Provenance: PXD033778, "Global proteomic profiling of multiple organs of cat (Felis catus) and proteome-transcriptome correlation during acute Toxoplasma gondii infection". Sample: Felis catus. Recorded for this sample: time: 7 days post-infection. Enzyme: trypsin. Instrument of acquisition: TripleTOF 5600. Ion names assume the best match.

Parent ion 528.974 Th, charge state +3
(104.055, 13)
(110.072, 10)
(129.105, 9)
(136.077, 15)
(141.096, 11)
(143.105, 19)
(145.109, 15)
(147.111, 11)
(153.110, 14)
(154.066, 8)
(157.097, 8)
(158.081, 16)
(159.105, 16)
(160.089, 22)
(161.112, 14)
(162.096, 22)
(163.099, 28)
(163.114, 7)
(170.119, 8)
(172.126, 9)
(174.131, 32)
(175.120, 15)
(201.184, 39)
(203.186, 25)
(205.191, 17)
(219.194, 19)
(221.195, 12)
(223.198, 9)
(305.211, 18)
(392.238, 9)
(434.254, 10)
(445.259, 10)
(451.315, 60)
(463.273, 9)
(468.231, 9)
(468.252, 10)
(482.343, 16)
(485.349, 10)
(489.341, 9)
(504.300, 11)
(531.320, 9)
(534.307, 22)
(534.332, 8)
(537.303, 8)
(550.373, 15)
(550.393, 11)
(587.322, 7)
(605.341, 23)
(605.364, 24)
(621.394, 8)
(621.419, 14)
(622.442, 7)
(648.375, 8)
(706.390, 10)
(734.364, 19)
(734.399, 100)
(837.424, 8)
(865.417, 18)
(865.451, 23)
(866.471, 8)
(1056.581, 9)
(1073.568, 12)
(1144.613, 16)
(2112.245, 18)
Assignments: b5 (734.399), y1 (451.315), b4 (605.364), b6 (865.451), whole tag (305.211), y3 (621.419), immonium M (104.055), y2 (550.393), b2 (463.273)
Peptide candidates:
1. [iTRAQ8plex]-GTAAEMVAVK[iTRAQ8plex] | firm
Modified residues: an iTRAQ 8-plex tag on the N-terminus and an iTRAQ 8-plex tag on K10 | Chemical formula: C55[13C]14H121N17[15N]2O20S | Calculated mass: 1583.9166 Da | Share of listed intensity explained: 27% | Bonds covered: 7 of 9 | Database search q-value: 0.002 | Protein match: Sec1 family domain containing 1 (SCFD1, A0ABI7YZY4) | Taxon: Felis catus | Order not shown by the fragments: G1-T2